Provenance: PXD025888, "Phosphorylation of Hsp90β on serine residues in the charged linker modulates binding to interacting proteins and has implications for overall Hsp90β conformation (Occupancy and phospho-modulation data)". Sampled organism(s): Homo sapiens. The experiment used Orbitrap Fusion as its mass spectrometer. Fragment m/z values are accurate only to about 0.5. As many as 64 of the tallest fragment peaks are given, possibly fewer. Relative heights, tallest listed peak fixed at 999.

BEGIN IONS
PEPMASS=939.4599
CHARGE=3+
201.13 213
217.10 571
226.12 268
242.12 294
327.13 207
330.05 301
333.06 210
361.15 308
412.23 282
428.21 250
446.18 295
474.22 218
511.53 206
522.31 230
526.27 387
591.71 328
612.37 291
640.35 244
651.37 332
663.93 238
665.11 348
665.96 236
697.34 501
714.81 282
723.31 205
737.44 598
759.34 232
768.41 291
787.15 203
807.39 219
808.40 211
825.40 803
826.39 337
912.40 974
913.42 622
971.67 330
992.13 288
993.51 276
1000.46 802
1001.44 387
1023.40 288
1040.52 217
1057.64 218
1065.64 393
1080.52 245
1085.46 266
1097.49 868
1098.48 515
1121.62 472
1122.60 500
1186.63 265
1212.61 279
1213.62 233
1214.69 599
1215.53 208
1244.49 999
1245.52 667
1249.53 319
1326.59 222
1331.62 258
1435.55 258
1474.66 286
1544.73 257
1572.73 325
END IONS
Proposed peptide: SGPFGQIFR[Label:13C(6)15N(4)]PDNFVFGQSGAGNNWAK[Label:13C(6)15N(2)] - 0.99
Elemental formula: C116[13C]12H180N30[15N]6O36
Precursor mass error: -0.2 ppm
Cleavages seen: 20 of 25
Neutral mass: 2815.358 Da
Order not fixed by the main ion series: S1-P3, Q6-I7, P10-D11, F15-G16
Peak annotations: 226.12 y2, 242.12 b3, 412.23 y3, 428.21 b5-H2O, 446.18 b5, 526.27 y4, 640.35 y5, 663.93 b12(2+) or y13-NH3(2+), 697.34 y6, 737.44 b13(2+), 768.41 y7, 787.15 b14(2+), 807.39 y8-H2O, 825.40 y8, 826.39 y8 M+1, 912.40 y9, 913.42 y9 M+1, 992.13 y18(2+), 1000.46 b9, 1001.44 b9 M+1, 1023.40 y10-NH3, 1040.52 y10, 1065.64 y19(2+), 1097.49 y11 or b10, 1212.61 b11, 1213.62 b11 M+1, 1214.69 y22(2+), 1244.49 y12, 1245.52 y12 M+1, 1326.59 b12, 1331.62 b25(2+), 1572.73 b14